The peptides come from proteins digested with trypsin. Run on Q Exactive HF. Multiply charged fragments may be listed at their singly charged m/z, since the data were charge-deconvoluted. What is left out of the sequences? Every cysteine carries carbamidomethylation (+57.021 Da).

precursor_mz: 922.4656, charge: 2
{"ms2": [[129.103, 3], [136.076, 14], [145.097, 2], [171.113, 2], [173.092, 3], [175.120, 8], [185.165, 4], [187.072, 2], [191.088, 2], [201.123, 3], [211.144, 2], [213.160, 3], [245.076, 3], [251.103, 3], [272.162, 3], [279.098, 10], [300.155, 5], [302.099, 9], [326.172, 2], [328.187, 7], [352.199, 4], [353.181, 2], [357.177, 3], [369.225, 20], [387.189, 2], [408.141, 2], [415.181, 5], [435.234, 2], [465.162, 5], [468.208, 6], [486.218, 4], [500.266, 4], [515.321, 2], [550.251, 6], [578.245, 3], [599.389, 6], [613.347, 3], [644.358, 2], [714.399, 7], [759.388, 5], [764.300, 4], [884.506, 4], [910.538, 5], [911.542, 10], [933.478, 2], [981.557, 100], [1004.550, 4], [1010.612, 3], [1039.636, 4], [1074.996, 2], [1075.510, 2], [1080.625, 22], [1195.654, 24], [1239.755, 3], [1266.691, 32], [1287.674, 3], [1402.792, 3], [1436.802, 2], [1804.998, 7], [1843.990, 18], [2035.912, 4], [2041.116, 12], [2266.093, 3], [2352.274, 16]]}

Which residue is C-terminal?
R (arginine).

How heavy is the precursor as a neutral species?
It comes to 1842.917 Da, via (m/z − 1.00728) × 2.

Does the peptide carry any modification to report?
No reportable modification.

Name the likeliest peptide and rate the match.
  YDEGLADVPGITLMPPR (confidence 0.99)

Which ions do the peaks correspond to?
136.076: imm(Y), 171.113: int GL, 175.120: y1, 187.072: int EG, 245.076: int DE, 251.103: a2, 272.162: int GIT, 279.098: b2, 300.155: int EGL, 302.099: int DEG, 352.199: y3-NH3, 357.177: int GLAD, 369.225: y3, 408.141: b3, 415.181: int DEGL, 465.162: b4, 500.266: y4, 550.251: a5, 578.245: b5, 613.347: y5, 714.399: y6, 884.506: y8, 981.557: y9, 1080.625: y10, 1195.654: y11, 1266.691: y12, 1436.802: y14

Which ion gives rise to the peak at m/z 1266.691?
m/z 1266.691 represents y12, namely the last 12 residues (ADVPGITLMPPR), charge 1+.

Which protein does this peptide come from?
dTDP-3-amino-3,6-dideoxy-alpha-D-galactopyranose transaminase (fdtB1, A0ABY3YU53), residues 251 to 267.